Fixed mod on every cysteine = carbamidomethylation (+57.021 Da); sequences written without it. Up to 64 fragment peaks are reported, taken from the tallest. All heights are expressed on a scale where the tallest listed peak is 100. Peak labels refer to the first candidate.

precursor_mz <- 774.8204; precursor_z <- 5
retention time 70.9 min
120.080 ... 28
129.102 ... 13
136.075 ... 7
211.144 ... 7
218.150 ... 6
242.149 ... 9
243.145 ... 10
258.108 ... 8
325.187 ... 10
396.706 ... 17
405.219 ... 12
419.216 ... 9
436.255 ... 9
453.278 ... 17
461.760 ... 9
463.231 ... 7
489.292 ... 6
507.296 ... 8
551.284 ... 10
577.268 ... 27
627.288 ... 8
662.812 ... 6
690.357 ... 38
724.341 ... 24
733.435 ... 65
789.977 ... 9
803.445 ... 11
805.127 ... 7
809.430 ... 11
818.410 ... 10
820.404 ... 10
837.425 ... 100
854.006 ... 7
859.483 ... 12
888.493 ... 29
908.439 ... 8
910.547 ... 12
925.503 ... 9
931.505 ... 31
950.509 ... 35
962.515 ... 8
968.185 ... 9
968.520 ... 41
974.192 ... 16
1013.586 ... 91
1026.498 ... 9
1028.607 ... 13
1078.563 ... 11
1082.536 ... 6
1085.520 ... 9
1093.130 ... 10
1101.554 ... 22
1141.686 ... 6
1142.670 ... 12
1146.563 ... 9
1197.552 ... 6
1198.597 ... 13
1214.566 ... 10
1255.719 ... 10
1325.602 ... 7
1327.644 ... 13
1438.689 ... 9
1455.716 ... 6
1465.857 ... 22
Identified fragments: y2 +AK 218.150; y7 803.445; y9 +PL 1013.586; y9++ 507.296; y10 +K 1141.686; y11 +N 1255.719; y13 +PL 1465.857; y13++ 733.435; y13+++ 489.292; y14++ +I 789.977; y15++ +Q 854.006; y16++ +I 910.547; y18++ +HV 1028.607; y19++ +E 1093.130; y20++ +V 1142.670; y21+++ +E 805.127; y22+++ +Y 859.483; y23+++ +S 888.493; y24+++ +E 931.505; y25+++ +Q 974.192; b2 +IP 211.144; b4 +HD 463.231; b6 +LN 690.357; b7 +F 837.425; b7++ 419.216; b8 +L 950.509; b9 +Q 1078.563; b18++ 1082.536; b19++ +Q 1146.563; y1-H2O 129.102; b7-NH3 820.404; a7 809.430; internal LQ 242.149; internal NK 243.145; internal QE 258.108; internal PLN 325.187; internal PLNK 453.278; internal PHDLN 577.268; internal PHDLNF 724.341; F immonium 120.080; Y immonium 136.075
Candidate: IPHDLNFLQESYEVEHVIQIPLNKPLLTEELAK [0.99]
Modifications: none
Calculated monoisotopic mass: 3869.0615 Da
Precursor mass error: +1.1 ppm
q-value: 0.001
Protein's organism: Saccharomyces cerevisiae
Measured neutral mass: 3869.066 Da

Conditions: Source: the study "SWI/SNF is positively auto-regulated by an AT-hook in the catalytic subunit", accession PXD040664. Species sampled: Saccharomyces cerevisiae. Recorded for this sample: material: purified SWI/SNF complex bound to nucleosomes; treatment: BS3 crosslinking; dose: 115 uM BS3; time: 2 h crosslinking. The sample was digested using trypsin. MS/MS on LTQ Orbitrap Elite, fragmentation by HCD.